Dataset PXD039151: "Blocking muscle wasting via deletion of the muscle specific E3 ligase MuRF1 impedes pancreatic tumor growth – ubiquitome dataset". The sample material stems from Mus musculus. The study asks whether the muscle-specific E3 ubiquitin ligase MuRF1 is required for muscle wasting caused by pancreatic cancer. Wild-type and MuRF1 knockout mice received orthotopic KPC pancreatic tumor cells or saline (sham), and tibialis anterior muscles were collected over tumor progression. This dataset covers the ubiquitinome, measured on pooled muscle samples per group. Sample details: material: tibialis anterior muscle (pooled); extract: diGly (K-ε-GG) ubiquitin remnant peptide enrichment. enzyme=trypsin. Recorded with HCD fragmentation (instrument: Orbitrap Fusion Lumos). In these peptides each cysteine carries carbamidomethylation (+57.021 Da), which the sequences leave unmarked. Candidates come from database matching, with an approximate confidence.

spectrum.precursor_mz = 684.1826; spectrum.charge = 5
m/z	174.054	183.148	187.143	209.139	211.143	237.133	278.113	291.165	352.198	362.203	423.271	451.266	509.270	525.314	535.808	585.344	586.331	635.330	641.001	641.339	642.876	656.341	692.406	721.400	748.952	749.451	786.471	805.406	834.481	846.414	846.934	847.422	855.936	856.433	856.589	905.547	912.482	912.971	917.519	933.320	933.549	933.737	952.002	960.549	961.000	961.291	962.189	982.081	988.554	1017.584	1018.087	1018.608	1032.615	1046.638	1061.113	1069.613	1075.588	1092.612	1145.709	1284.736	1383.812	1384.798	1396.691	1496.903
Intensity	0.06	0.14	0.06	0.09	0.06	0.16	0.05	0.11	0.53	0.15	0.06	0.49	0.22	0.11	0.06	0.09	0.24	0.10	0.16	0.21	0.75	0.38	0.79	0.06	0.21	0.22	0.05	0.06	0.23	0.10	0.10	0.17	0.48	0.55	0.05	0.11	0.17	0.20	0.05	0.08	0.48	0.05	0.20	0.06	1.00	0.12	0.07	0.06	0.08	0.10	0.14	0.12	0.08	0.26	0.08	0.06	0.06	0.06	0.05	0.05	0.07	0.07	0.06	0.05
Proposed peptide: TIHVPAGRPIELVIPITGRPPPTASW[+3.9949]FFAGSK
Confidence: 40%
Precursor neutral mass: 3415.877 Da
Ions assigned: y18^2 (961.000) | b13^2 (692.406) | b12^2 (642.876) | y16^2 iso1 (856.433) | b3 (352.198) | b4 (451.266) | y16^2 (855.936) | y6 (656.341) | b11^2 (586.331) | b14^2 iso1 (749.451) | y5 (509.270) | b14^2 (748.952) | y18^3 iso1 (641.339) | y18-H2O^2 (952.002) | y16-NH3^2 (847.422) | y17^2 (912.482) | internal HV (237.133) | y18^3 (641.001) | y4 (362.203) | internal PI-CO (183.148) | y3 (291.165) | internal PITGR (525.314) | y7 (846.414) | y16-H2O^2 (846.934) | internal HV-CO (209.139) | b13 (1383.812) | y15^2 (805.406) | internal PI (211.143) | a4 (423.271) | y13 (1396.691) | a2 (187.143) | b14 (1496.903) | b12 (1284.736) | internal SW[+3.9949] (278.113)